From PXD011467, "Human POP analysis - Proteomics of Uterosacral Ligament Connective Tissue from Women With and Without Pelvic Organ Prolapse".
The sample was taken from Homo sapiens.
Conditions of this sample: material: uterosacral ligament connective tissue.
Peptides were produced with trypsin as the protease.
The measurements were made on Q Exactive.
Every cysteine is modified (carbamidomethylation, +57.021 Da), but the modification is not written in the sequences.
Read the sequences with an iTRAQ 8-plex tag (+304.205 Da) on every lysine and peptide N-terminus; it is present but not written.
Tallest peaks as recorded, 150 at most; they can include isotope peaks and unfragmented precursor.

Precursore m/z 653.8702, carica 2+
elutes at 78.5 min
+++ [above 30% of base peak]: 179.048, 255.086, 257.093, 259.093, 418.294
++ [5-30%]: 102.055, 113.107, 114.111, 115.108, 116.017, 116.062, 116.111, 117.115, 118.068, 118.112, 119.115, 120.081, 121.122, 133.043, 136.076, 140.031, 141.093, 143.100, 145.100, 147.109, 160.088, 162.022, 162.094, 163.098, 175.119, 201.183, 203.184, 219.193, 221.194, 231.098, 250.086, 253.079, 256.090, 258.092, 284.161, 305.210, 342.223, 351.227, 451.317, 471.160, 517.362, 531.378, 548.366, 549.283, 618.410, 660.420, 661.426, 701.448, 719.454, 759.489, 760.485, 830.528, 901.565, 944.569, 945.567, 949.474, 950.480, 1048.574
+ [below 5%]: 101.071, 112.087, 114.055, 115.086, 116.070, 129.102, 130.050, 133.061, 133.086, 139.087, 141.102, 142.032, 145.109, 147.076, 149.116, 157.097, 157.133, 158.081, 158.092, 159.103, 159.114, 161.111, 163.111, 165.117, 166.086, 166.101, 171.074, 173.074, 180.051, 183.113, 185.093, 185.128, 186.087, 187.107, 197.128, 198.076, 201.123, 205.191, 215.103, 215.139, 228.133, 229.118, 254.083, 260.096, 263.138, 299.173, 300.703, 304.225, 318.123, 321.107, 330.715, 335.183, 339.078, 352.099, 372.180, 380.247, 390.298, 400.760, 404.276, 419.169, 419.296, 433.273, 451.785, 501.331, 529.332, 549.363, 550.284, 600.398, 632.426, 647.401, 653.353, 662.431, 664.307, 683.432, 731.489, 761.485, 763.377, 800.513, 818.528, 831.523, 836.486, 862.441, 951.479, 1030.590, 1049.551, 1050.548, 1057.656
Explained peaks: 179.048: y1, 250.086: y2, 418.294: b1, 531.378: b2, 660.420: b3, 759.489: b4, 830.528: b5, 944.569: b6, 1057.656: b7, 390.298: a1, 632.426: a3, 299.173: int. ANL, 102.055: immonium E, 133.043: immonium C(cam), 305.210: cleaved tag, 113.107: reporter, 114.111: reporter, 115.108: reporter, 116.111: reporter, 117.115: reporter, 118.112: reporter, 119.115: reporter, 121.122: reporter, 180.051: y1 isotope, 419.296: b1 isotope, 661.426: b3 isotope, 662.431: b3 2nd isotope, 945.567: b6 isotope
Match: LIEVANLAC
Reliability: 99%
Precursor mass error: -0.8 ppm | Share of listed intensity explained: 32% | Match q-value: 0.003 | From protein: Catenin alpha-1 (CTNNA1, P35221) | Residues: 430-438 | Taxon: Homo sapiens | Neutral mass: 1305.726 Da | Order taken from the database: none